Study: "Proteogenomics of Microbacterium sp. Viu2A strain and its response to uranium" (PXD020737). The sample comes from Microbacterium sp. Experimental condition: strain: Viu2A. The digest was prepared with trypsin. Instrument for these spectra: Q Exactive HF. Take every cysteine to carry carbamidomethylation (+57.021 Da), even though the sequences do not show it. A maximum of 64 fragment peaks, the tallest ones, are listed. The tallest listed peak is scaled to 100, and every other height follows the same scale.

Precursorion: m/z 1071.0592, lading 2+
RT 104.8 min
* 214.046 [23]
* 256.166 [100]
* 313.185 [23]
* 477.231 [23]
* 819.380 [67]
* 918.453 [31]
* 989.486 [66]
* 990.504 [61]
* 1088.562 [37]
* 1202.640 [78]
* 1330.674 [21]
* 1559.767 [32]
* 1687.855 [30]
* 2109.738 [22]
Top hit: AALAQGADLEIVAVNDLTDNK [probable, 90%]
Elemental formula: C91H153N25O34
Calculated mass: 2140.1012 Da
Error: +1.2 ppm
Matched intensity: 60%
Bonds covered: 7 of 20
Fragment ions: 256.166 b(3), 819.380 y(7), 989.486 y(9), 1088.562 y(10), 918.453 y(8), 313.185 int(LAQ), 477.231 y(4), 1330.674 y(12)